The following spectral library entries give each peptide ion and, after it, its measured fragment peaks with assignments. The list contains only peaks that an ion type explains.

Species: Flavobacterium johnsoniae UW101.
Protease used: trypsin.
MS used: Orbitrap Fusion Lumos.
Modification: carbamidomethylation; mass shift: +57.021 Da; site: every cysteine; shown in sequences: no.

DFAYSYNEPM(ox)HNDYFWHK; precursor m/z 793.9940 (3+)
1390.594 : 95 <y10>
1326.597 : 161 <y10-CH4SO>
1146.510 : 81 <y8>
1009.450 : 49 <y7>
942.394 : 43 <y14 2+>
910.893 : 55 <y14-CH4SO 2+ isotope>
910.394 : 36 <y14-CH4SO 2+>
780.383 : 70 <y5>
695.804 : 60 <y10 2+>
664.305 : 60 <y10-CH4SO 2+ isotope>
663.804 : 40 <y10-CH4SO 2+>
470.250 : 49 <y3>
334.139 : 185 <b3>
324.145 : 45 <WH internal>
284.171 : 172 <y2>
266.160 : 81 <y2-H2O>
263.102 : 504 <b2>
251.102 : 73 <YS internal>
244.092 : 60 <NE internal>
235.107 : 999 <a2>
223.107 : 47 <YS-CO internal>
159.091 : 59 <immonium W>
Assignment confidence: secure, 99%

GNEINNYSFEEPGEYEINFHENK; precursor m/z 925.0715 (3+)
1588.691 : 110 <y13-NH3>
1476.676 : 999 <y12>
1459.655 : 154 <y12-NH3>
1380.627 : 258 <y11 isotope>
1379.626 : 207 <y11>
1322.596 : 107 <y10>
1193.557 : 392 <y9>
1030.498 : 229 <y8>
901.450 : 358 <y7>
788.369 : 508 <y6>
738.843 : 487 <y12 2+>
674.325 : 185 <y5>
576.233 : 220 <PGEYE internal>
527.258 : 338 <y4>
406.161 : 117 <FEE internal>
392.157 : 254 <NNY internal>
390.199 : 144 <y3>
364.151 : 121 <SFE internal>
301.115 : 837 <b3>
293.113 : 109 <EY internal>
284.124 : 294 <EPG internal>
284.088 : 460 <b3-NH3>
277.118 : 215 <FE internal>
267.109 : 127 <HE internal>
261.156 : 251 <y2>
235.108 : 199 <SF internal>
229.093 : 257 <NN internal>
207.113 : 174 <SF-CO internal>
172.072 : 708 <b2>
Assignment confidence: secure, 99%

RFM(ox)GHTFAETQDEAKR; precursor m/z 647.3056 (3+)
1194.571 : 351 <y10>
1047.502 : 999 <y9>
1029.489 : 193 <y9-H2O>
976.466 : 887 <y8>
847.425 : 934 <y7>
746.378 : 447 <y6>
729.351 : 157 <y6-NH3>
645.292 : 464 <b5>
641.303 : 318 <parent-H2O 3+>
625.973 : 409 <parent-CH4SO 3+>
618.318 : 543 <y5>
588.766 : 331 <b10-H2O 2+>
581.295 : 172 <b5-CH4SO>
547.247 : 255 <b9 2+>
503.293 : 384 <y4>
482.726 : 506 <b8 2+>
447.208 : 324 <b7 2+>
438.202 : 323 <b7-H2O 2+>
374.251 : 167 <y3>
373.673 : 684 <b6 2+>
364.668 : 664 <b6-H2O 2+>
323.150 : 365 <b5 2+>
175.118 : 393 <y1>
Assignment confidence: secure, 99%

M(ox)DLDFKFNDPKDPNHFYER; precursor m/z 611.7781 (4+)
1142.481 : 186 <b9>
1078.477 : 280 <b9-CH4SO>
1077.472 : 252 <y8>
962.447 : 728 <y7>
865.392 : 157 <y6>
839.883 : 282 <y13 2+>
751.352 : 368 <y5>
652.314 : 927 <y10 2+ isotope>
651.979 : 123 <y15 3+>
651.814 : 715 <y10 2+>
643.303 : 167 <y10-NH3 2+>
642.808 : 104 <y10-H2O 2+>
614.292 : 820 <y4>
603.289 : 345 <y9 2+>
602.958 : 108 <y14 3+>
539.241 : 246 <y8 2+>
505.239 : 107 <KFND internal>
491.178 : 113 <b4>
481.727 : 999 <y7 2+>
467.224 : 487 <y3>
434.878 : 579 <y10 3+>
376.180 : 314 <y5 2+>
376.154 : 126 <b3>
341.181 : 433 <DPK internal>
312.155 : 121 <b3-CH4SO>
276.169 : 137 <FK internal>
263.069 : 342 <b2>
226.154 : 222 <PK internal>
199.071 : 161 <b2-CH4SO>
175.118 : 232 <y1>
Assignment confidence: secure, 99%

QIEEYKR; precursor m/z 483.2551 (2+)
837.448 : 120 <y6>
724.361 : 999 <y5>
706.355 : 158 <y5-H2O>
595.320 : 343 <y4>
474.251 : 650 <parent-H2O 2+>
466.276 : 329 <y3>
449.252 : 97 <y3-NH3>
354.163 : 89 <b3-NH3>
353.679 : 189 <y5-H2O 2+>
303.213 : 161 <y2>
289.158 : 100 <y4-H2O 2+>
225.122 : 80 <b2-NH3>
224.138 : 162 <b2-H2O>
214.154 : 367 <a2>
175.119 : 423 <y1>
102.054 : 259 <immonium E>
Assignment confidence: secure, 99%